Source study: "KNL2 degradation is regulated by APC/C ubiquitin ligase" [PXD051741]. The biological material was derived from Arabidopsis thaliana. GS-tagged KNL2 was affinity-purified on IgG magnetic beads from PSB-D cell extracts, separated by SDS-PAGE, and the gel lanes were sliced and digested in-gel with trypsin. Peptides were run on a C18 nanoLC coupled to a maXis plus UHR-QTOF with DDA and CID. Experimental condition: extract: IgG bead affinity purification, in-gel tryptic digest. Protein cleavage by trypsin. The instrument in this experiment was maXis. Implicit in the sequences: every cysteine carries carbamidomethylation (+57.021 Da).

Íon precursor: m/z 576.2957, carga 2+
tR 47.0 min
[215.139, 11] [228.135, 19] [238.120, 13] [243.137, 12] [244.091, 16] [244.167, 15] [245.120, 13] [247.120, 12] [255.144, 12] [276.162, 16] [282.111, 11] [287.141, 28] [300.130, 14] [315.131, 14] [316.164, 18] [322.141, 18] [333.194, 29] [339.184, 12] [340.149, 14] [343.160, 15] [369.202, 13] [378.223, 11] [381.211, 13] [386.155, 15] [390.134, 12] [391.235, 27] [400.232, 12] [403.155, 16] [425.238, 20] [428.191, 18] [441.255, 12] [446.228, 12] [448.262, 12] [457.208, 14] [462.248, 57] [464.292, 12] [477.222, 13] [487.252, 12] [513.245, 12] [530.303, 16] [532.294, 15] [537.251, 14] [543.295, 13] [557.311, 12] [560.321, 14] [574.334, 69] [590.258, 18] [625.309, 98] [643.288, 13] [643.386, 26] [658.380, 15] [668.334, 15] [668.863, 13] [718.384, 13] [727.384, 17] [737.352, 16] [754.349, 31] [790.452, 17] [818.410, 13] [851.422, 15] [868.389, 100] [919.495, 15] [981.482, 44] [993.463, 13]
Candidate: GLLNEYWTR
Conf.: high
Modifications: none | Monoisotopic mass: 1150.5771 Da | Error: -0.2 ppm | Intensity explained: 28% | Neutral mass: 1150.577 Da
Annotation: y6+ at 868.389, y4+ at 625.309, y3+ at 462.248, y7+ at 981.482, y5+ at 754.349, y2+ at 276.162, b4-NH3+ at 381.211